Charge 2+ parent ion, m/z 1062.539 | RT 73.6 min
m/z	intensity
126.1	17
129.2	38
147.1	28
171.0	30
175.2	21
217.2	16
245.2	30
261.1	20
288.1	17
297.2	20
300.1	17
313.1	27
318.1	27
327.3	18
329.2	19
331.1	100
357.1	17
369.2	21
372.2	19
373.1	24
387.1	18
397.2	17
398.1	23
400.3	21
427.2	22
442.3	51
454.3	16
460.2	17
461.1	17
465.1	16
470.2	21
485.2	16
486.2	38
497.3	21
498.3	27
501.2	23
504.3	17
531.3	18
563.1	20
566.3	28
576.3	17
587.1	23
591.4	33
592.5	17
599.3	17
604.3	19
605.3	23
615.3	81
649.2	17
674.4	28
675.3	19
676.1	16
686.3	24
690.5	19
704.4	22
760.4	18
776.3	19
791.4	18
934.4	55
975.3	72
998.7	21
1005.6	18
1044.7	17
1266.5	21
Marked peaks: 147.1 [y1 +K] | 331.1 [y3 +PS] | 460.2 [y4 +E] | 591.4 [y5 +M] | 934.4 [y8 +PFV] | 760.4 [y14^2] | 171.0 [b1 +[Acetyl]-K] | 318.1 [b2 +F] | 605.3 [b5 +TGE] | 704.4 [b6 +V] | 791.4 [b7 +S] | 1005.6 [b9 +LT] | 313.1 [y3-H2O] | 300.1 [b2-H2O] | 686.3 [b6-H2O]
Plausible peptides:
  [Acetyl]-KFTGEVSLTGQPFVMEPSK - leaning

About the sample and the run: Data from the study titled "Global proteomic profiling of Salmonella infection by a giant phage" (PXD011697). The sample was sourced from Salmonella phage SPN3US. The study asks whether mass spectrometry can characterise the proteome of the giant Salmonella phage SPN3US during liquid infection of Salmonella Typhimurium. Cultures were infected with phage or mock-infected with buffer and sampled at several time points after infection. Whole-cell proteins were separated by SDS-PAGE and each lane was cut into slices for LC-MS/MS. Sample conditions: material: cells; medium: M9CA medium with glucose. Digestion enzyme: trypsin. Instrument for these spectra: Orbitrap Fusion Lumos. Fragment masses are of low resolution, good to about 0.5 m/z.